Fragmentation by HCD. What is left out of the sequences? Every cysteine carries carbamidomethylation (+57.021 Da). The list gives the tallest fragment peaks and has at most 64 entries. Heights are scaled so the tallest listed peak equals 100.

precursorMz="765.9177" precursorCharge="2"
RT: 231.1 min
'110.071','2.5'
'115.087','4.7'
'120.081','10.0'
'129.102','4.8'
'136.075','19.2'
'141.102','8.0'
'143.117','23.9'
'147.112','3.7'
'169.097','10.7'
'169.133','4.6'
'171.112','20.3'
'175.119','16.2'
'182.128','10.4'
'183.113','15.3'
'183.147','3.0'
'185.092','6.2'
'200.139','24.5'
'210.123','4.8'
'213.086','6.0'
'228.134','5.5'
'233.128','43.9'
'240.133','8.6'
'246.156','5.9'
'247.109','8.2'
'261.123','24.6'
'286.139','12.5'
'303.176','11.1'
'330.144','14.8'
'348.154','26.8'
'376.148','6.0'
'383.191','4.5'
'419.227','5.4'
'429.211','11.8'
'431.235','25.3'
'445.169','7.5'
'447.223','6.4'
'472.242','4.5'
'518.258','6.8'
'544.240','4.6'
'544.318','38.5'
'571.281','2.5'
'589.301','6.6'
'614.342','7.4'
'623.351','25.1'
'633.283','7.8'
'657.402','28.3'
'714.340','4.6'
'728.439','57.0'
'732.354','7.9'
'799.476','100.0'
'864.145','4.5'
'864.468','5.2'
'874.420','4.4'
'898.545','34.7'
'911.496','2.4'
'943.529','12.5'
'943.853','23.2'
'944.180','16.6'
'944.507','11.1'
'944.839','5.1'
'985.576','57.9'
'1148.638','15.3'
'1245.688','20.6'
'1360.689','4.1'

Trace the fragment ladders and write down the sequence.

The precursor, m/z 765.9177 with charge state 2+, has neutral mass 1529.821 Da.

y fragments, read from the C-terminus, starting with one water and one proton (19.018):
y1 175.119: +156.101 = R
y2 303.176: +128.057 = Q
y3 431.235: +128.059 = Q
y4 544.318: +113.083 = L/I
y5 657.402: +113.084 = L/I
y6 728.439: +71.037 = A
y7 799.476: +71.037 = A
y8 898.545: +99.069 = V
y9 985.576: +87.031 = S
y10 1148.638: +163.062 = Y
y11 1245.688: +97.050 = P
Delta mass, final y ion to intact peptide (MH+): 285.14 = possibly E + R, or V + W

b series read N-terminus first; origin at a proton (1.007):
b2 171.112: +170.105 = possibly A + V, or G + L/I
b3 286.139: +115.027 = D
b4 383.191: +97.052 = P
b6 633.283: +250.092 = possibly S + Y
b7 732.354: +99.071 = V
b9 874.420: +142.066 = tentatively A + A

So far the sequence reads [gap 170.105]DPYSVAALLQQR, with masses in place of the unread parts. Any L could be I.

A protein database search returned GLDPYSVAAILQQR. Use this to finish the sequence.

The gap of 170.105 is GL, calculated 170.106.
Calculated mass 1529.820 Da; observed 1529.821 Da.

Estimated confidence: 0.99
What each peak is: {"imm Y": 136.075, "a2+": 143.117, "b2+": 171.112, "y1+": 175.119, "int. DP-CO": 185.092, "int. DP": 213.086, "int. PY-CO": 233.128, "int. PY": 261.123, "b3+": 286.139, "y2+": 303.176, "int. PYS-H2O": 330.144, "int. PYS": 348.154, "int. DPY": 376.148, "b4+": 383.191, "y3+": 431.235, "int. PYSV": 447.223, "int. PYSVA": 518.258, "y4+": 544.318, "y11-H2O++": 614.342, "y11++": 623.351, "b6+": 633.283, "y5+": 657.402, "b7-H2O+": 714.340, "y6+": 728.439, "b7+": 732.354, "y7+": 799.476, "b9+": 874.420, "y8+": 898.545, "y9+": 985.576, "y10+": 1148.638, "y11+": 1245.688}